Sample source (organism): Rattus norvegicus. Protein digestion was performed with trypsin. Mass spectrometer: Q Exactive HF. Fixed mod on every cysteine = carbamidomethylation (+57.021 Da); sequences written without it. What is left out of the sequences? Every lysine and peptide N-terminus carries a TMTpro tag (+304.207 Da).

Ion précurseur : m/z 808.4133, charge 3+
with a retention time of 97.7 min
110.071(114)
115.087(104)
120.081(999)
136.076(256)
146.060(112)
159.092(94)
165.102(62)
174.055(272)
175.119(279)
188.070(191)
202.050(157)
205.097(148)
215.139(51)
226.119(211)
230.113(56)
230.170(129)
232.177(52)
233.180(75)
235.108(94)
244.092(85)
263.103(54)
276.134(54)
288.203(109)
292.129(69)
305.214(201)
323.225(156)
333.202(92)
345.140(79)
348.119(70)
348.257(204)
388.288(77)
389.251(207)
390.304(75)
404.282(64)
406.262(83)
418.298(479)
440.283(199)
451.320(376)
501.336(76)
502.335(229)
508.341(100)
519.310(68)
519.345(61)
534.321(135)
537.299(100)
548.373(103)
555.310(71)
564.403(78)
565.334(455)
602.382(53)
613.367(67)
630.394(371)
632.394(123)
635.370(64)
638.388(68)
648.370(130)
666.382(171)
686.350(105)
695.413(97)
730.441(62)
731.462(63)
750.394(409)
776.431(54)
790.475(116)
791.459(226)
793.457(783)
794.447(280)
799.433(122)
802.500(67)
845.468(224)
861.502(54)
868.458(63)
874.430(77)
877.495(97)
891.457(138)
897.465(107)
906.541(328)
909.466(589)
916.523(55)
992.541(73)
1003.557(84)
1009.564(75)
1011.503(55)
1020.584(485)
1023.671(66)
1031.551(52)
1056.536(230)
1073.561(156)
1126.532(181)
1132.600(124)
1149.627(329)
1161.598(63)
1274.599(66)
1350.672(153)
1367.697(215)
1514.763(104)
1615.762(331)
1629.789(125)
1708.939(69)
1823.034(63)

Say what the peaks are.
imm. F	120.08
imm. Y	136.08
imm. W	159.09
y1	175.12
internal LT	215.14
internal TQ	230.11
internal DF-CO	235.11
internal QD	244.09
internal DF	263.10
y2	288.20
internal YQ	292.13
tag ion	305.21
internal TQD	345.14
internal W[Dioxidation]E	348.12
y3	389.25
a1	390.30
b1	418.30
b2-CH4SO	501.34
y4	502.34
b2	565.33
b3-CH4SO	602.38
y5-NH3	613.37
y5	630.39
a3	638.39
b3-H2O	648.37
b3	666.38
b4-CH4SO	730.44
b4-H2O	776.43
y6	793.46
b4	794.45
b5-CH4SO	845.47
b5-H2O	891.46
y7	906.54
b5	909.47
b6-CH4SO	992.54
y8-NH3	1003.56
y8	1020.58
b6	1056.54
y9-NH3	1132.60
y9	1149.63
b7	1274.60
y10-NH3	1350.67
y10	1367.70
y11	1514.76
y12	1629.79

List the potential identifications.
#1 LM[Oxidation]TQDFW[Dioxidation]ENLYQLTLR - probable, 90%

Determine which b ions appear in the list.
b1, b2, b3, b4, b5, b6 and b7.

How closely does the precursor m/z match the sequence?
Compared with the calculated m/z (808.4127), the error amounts to +0.7 ppm.

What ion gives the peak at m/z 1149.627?
The annotation at m/z 1149.627 is y9, which stands for the last 9 residues (ENLYQLTLR), charge 1+.